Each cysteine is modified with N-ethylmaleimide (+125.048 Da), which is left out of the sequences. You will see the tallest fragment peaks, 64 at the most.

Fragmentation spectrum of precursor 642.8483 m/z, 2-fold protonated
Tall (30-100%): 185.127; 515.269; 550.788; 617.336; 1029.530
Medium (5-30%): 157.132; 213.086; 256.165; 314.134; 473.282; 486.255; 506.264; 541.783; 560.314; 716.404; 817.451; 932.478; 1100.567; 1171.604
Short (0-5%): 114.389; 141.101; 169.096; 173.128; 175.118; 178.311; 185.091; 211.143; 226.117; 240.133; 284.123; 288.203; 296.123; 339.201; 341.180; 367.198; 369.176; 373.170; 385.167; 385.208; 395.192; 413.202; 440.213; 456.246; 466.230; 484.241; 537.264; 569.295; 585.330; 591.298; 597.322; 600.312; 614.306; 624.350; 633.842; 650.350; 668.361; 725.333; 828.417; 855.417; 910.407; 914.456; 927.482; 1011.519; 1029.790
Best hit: LAAPDTVGSGQIR (prob. 0.99)
Precursor error: -1.0 ppm
Intensity explained: 90%
Bond coverage: 11 of 12
Measured neutral mass: 1283.682 Da
Fragment assignments: 141.101 -> int. AP-CO; 157.132 -> a(2); 169.096 -> int. AP; 175.118 -> y(1); 185.091 -> int. PD-CO; 185.127 -> b(2); 213.086 -> int. PD; 240.133 -> int. AAP; 256.165 -> b(3); 284.123 -> int. APD; 288.203 -> y(2); 296.123 -> int. PDT-H2O; 314.134 -> int. PDT; 373.170 -> int. DTVG; 413.202 -> int. PDTV; 473.282 -> y(4); 506.264 -> y(10)-H2O++; 515.269 -> y(10)++; 541.783 -> y(11)-H2O++; 550.788 -> y(11)++; 560.314 -> y(5); 569.295 -> b(6); 600.312 -> y(6)-NH3; 617.336 -> y(6); 633.842 -> precursor-H2O++; 650.350 -> b(7)-H2O; 668.361 -> b(7); 716.404 -> y(7); 817.451 -> y(8); 932.478 -> y(9); 1011.519 -> y(10)-H2O; 1029.530 -> y(10); 1100.567 -> y(11); 1171.604 -> y(12)

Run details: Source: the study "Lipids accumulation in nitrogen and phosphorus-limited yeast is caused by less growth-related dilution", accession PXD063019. The study's record names Yarrowia lipolytica and Rhodotorula toruloides. Recorded for this sample: strain: IFO0880; material: cells; method: label-free data-dependent acquisition, Orbitrap Fusion Lumos. The sample was digested using trypsin. Spectra were acquired by HCD fragmentation.